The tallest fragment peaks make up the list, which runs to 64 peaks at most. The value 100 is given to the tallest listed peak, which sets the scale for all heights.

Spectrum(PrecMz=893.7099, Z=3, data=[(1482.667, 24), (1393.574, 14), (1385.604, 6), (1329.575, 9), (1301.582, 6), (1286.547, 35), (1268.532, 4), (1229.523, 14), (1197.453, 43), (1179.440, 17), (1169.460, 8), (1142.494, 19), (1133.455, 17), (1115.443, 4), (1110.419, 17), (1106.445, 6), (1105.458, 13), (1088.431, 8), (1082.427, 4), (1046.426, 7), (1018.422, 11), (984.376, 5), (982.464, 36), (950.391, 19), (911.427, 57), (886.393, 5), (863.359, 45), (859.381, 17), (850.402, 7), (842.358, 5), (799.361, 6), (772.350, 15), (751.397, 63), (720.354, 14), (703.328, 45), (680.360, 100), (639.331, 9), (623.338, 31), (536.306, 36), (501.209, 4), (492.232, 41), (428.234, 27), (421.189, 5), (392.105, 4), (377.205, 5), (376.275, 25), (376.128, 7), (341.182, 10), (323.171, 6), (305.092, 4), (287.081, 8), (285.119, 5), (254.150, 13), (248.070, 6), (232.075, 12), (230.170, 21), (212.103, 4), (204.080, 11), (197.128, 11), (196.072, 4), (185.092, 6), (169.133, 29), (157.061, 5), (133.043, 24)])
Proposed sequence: (tmt)-M(ox)DPNC(cam)SC(cam)SPVGSC(cam)AC(cam)AGSC(cam)K(tmt) - 0.99
Molecular formula: C97[13C]8H173N29[15N]2O38S6
Calculated monoisotopic mass: 2678.1091 Da
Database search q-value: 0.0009
Protein: Metallothionein-1X (MT1X, P80297)
Organism: Homo sapiens
Order taken from the database: P3-N4, P9-V10
Matched peaks: y(4)+ 680.360; y(5)+ 751.397; y(6)+ 911.427; b(4)+ 703.328; b(5)+ 863.359; b(8)+ 1197.453; b(2)+ 492.232; y(2)+ 536.306; y(7)+ 982.464; y(10)+ 1286.547; y(3)+ 623.338; int. PV-CO 169.133; b(2)-CH4SO+ 428.234; y(1)+ 376.275; y(12)+ 1482.667; imm. C(cam) 133.043; cleaved tag 230.170; y(8)+ 1142.494; b(6)+ 950.391; b(8)-CH4SO+ 1133.455; b(7)+ 1110.419; b(8)-H2O+ 1179.440; b(10)+ 1393.574; y(9)+ 1229.523; int. PVG 254.150; int. C(cam)A 232.075; int. PV 197.128; int. C(cam)A-CO 204.080; int. SPVG 341.182; b(10)-CH4SO+ 1329.575; b(4)-CH4SO+ 639.331; int. GSC(cam)-H2O 287.081; a(8)+ 1169.460; b(7)-CH4SO+ 1046.426; int. GSC(cam)A 376.128; int. C(cam)S 248.070; int. SP 185.092; b(5)-CH4SO+ 799.361; b(6)-CH4SO+ 886.393; b(1)+ 377.205; int. GSC(cam) 305.092; int. PN 212.103; int. PVGSC(cam) 501.209; int. C(cam)AC(cam) 392.105; y(10)-H2O+ 1268.532; a(7)+ 1082.427

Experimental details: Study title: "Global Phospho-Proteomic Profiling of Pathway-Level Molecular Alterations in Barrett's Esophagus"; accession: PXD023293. Organism of origin: Homo sapiens. Sample conditions: material: esophageal biopsy; multiplexed: Barrett's esophagus, paired adjacent normal and non-Barrett's control biopsies. Peptides were generated by digestion with trypsin. The instrument was Q Exactive HF-X. Fragments with a clear isotope pattern were recalculated as singly charged ions.